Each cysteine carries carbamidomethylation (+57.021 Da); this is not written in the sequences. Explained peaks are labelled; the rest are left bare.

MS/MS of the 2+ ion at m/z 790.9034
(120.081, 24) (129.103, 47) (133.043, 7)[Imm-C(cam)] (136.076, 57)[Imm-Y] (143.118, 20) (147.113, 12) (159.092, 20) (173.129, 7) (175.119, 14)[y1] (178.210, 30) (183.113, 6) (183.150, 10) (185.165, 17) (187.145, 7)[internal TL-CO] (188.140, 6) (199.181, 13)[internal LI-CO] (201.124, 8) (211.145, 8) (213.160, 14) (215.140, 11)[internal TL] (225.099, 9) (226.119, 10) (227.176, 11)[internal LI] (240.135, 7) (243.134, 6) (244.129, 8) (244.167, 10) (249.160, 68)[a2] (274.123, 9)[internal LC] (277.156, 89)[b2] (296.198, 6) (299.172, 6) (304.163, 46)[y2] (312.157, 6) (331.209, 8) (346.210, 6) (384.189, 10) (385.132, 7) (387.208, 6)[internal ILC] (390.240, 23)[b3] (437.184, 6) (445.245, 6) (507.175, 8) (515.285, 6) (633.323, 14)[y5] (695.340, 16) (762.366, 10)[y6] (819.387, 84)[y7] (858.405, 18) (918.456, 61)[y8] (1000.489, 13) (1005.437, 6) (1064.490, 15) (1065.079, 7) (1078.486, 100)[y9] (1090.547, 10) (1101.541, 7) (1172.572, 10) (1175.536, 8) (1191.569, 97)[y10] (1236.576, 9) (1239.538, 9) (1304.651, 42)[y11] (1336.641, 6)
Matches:
#1 YLILCVGETLDER (confidence 0.99)
Mods: only the fixed ones
Elemental formula: C69H113N17O23S
Backbone bonds with an ion: 9 of 12
Order not shown by the fragments: Y1-L2, T9-D11

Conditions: organism=Borreliella burgdorferi. Conditions of this sample: run type: fraction series; strain: B31-5A4; extract: total proteome, high pH reversed-phase fractionation; fraction: fraction 1.